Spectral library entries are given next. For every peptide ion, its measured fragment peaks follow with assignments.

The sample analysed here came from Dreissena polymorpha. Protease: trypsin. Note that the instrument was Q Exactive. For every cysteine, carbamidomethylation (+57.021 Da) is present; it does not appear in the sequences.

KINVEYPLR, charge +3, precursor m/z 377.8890
84.045 399 immonium E-18
84.076 31
84.081 518 immonium K-17
86.097 999 immonium L/I
102.055 376 immonium E
112.087 58 immonium R-17
115.087 37
116.070 34
119.050 33
120.081 546
126.055 33
127.087 34
129.065 62
129.102 465
130.065 123
130.086 191
136.076 702 immonium Y
147.113 231
149.023 153
157.134 114
158.069 253
158.092 78 y1-17
159.091 114
170.059 60
171.076 33
175.119 500 y1
177.102 31
183.149 100
186.063 155
186.124 70
189.087 33
193.131 126 y3^2+
197.128 123
211.144 81
214.117 33
215.139 81
219.149 66 b4-18^2+
228.135 56
233.128 32
246.156 90
253.165 283
260.197 75
263.169 149
270.192 267 y2-18
288.202 78 y2
356.228 30 b3
368.229 32 y3-17
375.236 68
385.255 442 y3
406.185 37
407.171 198
412.242 76
427.300 33 a4
428.276 32
430.071 32
438.272 30 b4-17
455.299 73 b4
456.266 150
480.278 64
487.322 34
522.197 119
548.324 162 y4
578.234 31
579.220 169
Confidence in the match: 99%

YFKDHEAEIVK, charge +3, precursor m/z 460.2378
101.071 38
110.072 13 immonium H
119.049 46
120.081 144 immonium F
127.087 82
129.102 999 y1-18
130.086 225 y1-17
136.076 604 immonium Y
145.097 45
147.113 250 y1
157.134 22
173.091 16
213.736 65
227.065 19
228.171 11 y2-18
234.144 39
240.134 39
245.077 15
246.181 45 y2
253.093 16
258.146 15
275.208 36
276.171 76
283.143 136 a2
298.101 22
311.138 15 b2
316.115 45
386.217 15
404.224 13 y7-18^2+
406.568 15
422.275 48
429.193 20
430.204 16
444.211 13
451.241 18
467.184 12 HEAE internal
470.739 15 y8^2+
489.292 13
500.257 12
529.305 19
532.321 40
533.318 56
534.786 21 y9^2+
543.271 31
544.808 42
550.334 38
553.815 17
559.340 16 y5
582.216 20
608.322 21 y10^2+
609.846 12
617.859 18
678.428 77
688.389 21 y6
704.405 60
710.312 20
747.385 41
817.483 13
823.402 39
857.379 37
940.462 31 y8
960.512 15
977.573 20
Confidence in the match: 99%

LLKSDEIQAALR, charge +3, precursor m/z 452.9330
101.071 235 immonium Q
112.087 31 immonium R-17
120.081 160
129.102 420
136.075 359
155.081 35
157.133 34 AL-28 internal
158.092 85 y1-17
159.092 116
175.119 568 y1
185.128 30 AL internal
197.128 29
197.165 26
199.180 253 a2
201.123 36
203.067 41 SD internal
212.140 28
213.202 148
227.175 86 b2
233.164 89
242.185 30 LK internal
249.159 224
270.666 178
271.174 165 y2-17
277.153 45
285.155 25
288.202 123 y2
332.106 142 SDE internal
334.173 39
358.162 26 DEI internal
359.239 312 y3
360.197 36
386.232 30
430.276 999 y4
432.211 27
442.193 104
445.189 30 SDEI internal
460.204 136 KSDE internal
473.282 103
527.282 32
540.323 104
541.309 377 y5-17
545.292 36
555.273 33
557.322 84
558.335 735 y5
573.287 136
575.319 44
583.276 27
629.371 373
630.357 36
646.350 117
658.375 36 a6
668.359 33 b6-18
671.421 36 y6
686.371 430 b6
701.345 28
742.450 43
799.452 43 b7
915.487 35 y8
985.503 25
1002.522 116 y9
Confidence in the match: 99%

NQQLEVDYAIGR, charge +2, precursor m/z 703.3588
101.071 520 immonium Q
102.055 209 immonium E
110.072 447
120.081 737
127.087 232
129.102 999
130.050 621
132.076 182
136.076 309 immonium Y
147.076 789
147.113 251
157.133 161
159.091 193
170.043 119
173.129 288
175.119 500 y1
183.148 157
187.145 194
197.127 153
201.123 237
213.087 205
215.137 153
218.150 227
221.128 197
226.080 161 b2-17
231.095 116
232.138 118 y2
243.106 250 b2
245.075 157
248.124 452
249.122 154
251.148 122
326.170 186
331.235 260
371.165 170 b3
373.118 843
441.176 124
446.263 224
458.207 436
486.203 650
513.307 127
529.234 125
557.239 356
579.325 301 y5
676.365 157
685.335 373
686.316 587
694.341 175 y6
774.454 188
786.413 447
793.421 255 y7
887.456 172
904.441 118 y8-18
922.458 351 y8
923.448 159
962.454 155
963.476 275
1000.523 114
1035.547 311 y9
1036.533 164
1049.478 140
1051.501 111
1076.566 187
1163.603 203 y10
Confidence in the match: 99%